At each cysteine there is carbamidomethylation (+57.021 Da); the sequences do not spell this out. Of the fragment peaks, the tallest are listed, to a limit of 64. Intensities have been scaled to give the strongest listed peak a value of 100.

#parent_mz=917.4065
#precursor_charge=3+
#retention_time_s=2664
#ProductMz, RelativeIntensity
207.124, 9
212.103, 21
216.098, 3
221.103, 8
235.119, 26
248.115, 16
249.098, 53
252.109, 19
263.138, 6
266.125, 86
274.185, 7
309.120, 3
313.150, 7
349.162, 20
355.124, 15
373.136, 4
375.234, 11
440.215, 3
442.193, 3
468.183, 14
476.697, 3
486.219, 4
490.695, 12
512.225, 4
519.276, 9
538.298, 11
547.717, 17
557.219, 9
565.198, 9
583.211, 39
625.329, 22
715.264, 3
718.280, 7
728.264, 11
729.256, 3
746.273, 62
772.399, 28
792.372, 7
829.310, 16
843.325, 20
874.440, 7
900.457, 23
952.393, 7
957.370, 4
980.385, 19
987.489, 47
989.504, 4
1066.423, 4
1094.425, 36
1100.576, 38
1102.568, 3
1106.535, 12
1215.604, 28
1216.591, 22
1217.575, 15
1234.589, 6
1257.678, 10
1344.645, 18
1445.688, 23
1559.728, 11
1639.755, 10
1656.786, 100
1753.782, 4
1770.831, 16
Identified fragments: 274.185 is y2; 375.234 is y3; 538.298 is y4; 625.329 is y5; 772.399 is y6; 900.457 is y7; 987.489 is y8; 1100.576 is y9; 1215.604 is y10; 1344.645 is y11; 1445.688 is y12; 1559.728 is y13; 1656.786 is y14; 1770.831 is y15; 266.125 is b2; 468.183 is b4; 583.211 is b5; 746.273 is b6; 843.325 is b7; 980.385 is b8; 490.695 is b8^2; 1094.425 is b9; 547.717 is b9^2; 1639.755 is y14-NH3; 248.115 is b2-H2O; 249.098 is b2-NH3; 565.198 is b5-H2O; 728.264 is b6-H2O; 718.280 is a6; 952.393 is a8; 207.124 is PH-CO internal; 212.103 is NP internal; 216.098 is QS internal; 235.119 is PH internal; 252.109 is HN internal; 313.150 is PNT internal; 349.162 is PHN internal; 442.193 is PNTE internal; 512.225 is YPHN internal; 557.219 is PNTED internal
Assignment: HQSDDYPHNPNTEDLSQFSYTVR
Probability correct: 99%
Theoretical neutral mass: 2749.2005 Da
Mass error: -1.0 ppm
Intensity explained: 84%
Cleavages seen: 19 of 22
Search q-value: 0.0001
Protein match: Uncharacterized sulfatase YdeN (ydeN, P77318)
Stretches of unproven order: H1-Q2, S3-D4, V22-R23

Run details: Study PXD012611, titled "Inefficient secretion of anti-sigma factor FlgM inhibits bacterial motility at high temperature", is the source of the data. The sample analysed here came from Escherichia coli. Sample conditions: run type: fraction series; material: cells; pool: peptides of all growth temperatures (37°C and 42°C); extract: high pH reversed-phase peptide fraction. The proteins underwent trypsin digestion. Instrument: Q Exactive.